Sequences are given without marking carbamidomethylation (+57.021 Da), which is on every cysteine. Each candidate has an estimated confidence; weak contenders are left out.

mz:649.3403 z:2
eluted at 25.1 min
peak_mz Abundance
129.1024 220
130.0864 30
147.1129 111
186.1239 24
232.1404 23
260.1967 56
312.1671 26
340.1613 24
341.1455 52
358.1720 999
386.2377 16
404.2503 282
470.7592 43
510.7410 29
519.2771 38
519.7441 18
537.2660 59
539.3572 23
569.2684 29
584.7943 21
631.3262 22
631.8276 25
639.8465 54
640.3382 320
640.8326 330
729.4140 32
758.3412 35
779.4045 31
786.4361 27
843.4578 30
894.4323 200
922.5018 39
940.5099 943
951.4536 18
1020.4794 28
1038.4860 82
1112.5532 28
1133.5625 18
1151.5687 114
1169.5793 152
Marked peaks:
147.11	y1 +K
260.20	y2 +L
404.25	y4 +GS
519.28	y5 +D
729.41	y7 +PL
786.44	y8 +G
843.46	y9 +G
940.51	y10 +P
470.76	y10²⁺
1112.55	y12 +GD
1169.58	y13 +G
186.12	b2 +KG
358.17	b4 +GD
569.27	b7 +PGG
779.40	b9 +PL
894.43	b10 +D
951.45	b11 +G
1038.49	b12 +S
519.74	b12²⁺
1151.57	b13 +L
129.10	y1-H2O
130.09	y1-NH3
386.24	y4-H2O
922.50	y10-H2O
340.16	b4-H2O
341.15	b4-NH3
1020.48	b12-H2O
510.74	b12-H2O²⁺
1133.56	b13-H2O
640.34	parent-H2O²⁺
640.83	parent-NH3²⁺
537.27	PGGPLD internal
Peptide: KGGDPGGPLDGSLK
Reliability: high, 99%
Theoretical neutral mass: 1296.6674 Da
Precursor mass error: -1.0 ppm
Explained intensity: 95%
Residues whose order the peaks leave open: G3-D4, P8-L9

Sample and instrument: Experimental condition: run type: standard. Fragmentation = HCD. The peptides are synthetic standards.